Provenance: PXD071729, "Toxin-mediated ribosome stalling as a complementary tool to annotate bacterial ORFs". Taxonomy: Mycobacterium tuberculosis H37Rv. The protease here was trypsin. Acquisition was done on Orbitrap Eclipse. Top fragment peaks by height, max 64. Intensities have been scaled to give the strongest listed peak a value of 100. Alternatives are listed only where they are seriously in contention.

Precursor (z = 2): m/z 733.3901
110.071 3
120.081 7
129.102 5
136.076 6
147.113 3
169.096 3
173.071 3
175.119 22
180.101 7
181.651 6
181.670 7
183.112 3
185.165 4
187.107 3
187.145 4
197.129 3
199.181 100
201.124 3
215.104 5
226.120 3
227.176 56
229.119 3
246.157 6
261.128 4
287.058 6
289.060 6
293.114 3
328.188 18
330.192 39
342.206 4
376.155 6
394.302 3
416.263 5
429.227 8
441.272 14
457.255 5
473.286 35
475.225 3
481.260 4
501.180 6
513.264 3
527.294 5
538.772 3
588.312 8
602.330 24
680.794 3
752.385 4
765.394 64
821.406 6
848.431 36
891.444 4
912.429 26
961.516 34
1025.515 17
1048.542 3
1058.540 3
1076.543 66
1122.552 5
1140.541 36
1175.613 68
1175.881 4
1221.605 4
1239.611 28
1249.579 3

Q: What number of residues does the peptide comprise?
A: Peptide length = 13 residues.

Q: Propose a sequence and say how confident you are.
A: {"LIVDLM[Oxidation]YEGGLAR": 0.99}

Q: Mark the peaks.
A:
y1: 175.119
y2: 246.157
y4: 416.263
y5: 473.286
y6: 602.330
y7: 765.394
y8: 912.429
y9: 1025.515
y9++: 513.264
y10: 1140.541
y11: 1239.611
b2: 227.176
b4: 441.272
y8-CH4SO: 848.431
y9-CH4SO: 961.516
y9-CH4SO++: 481.260
y10-CH4SO: 1076.543
y11-CH4SO: 1175.613
y11-H2O: 1221.605
a2: 199.181
int(VD-CO): 187.107
int(DL-CO): 201.124
int(VD): 215.104
int(DL): 229.119
int(LM[Oxidation]): 261.128
int(YE): 293.114
int(IVD): 328.188
int(DLM[Oxidation]): 376.155
int(VDLM[Oxidation]): 475.225
immonium Y: 136.076

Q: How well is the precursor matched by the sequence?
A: By calculation the m/z is 733.3896, which means an error of +0.7 ppm.

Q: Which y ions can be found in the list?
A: y1, y2, y4, y5, y6, y7, y8, y9, y10 and y11.

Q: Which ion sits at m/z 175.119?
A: m/z 175.119 = y1; the last residue (R), charge 1+.

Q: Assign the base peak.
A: m/z 199.181 is labelled a2, which refers to the first 2 residues (LI), charge 1+, minus CO.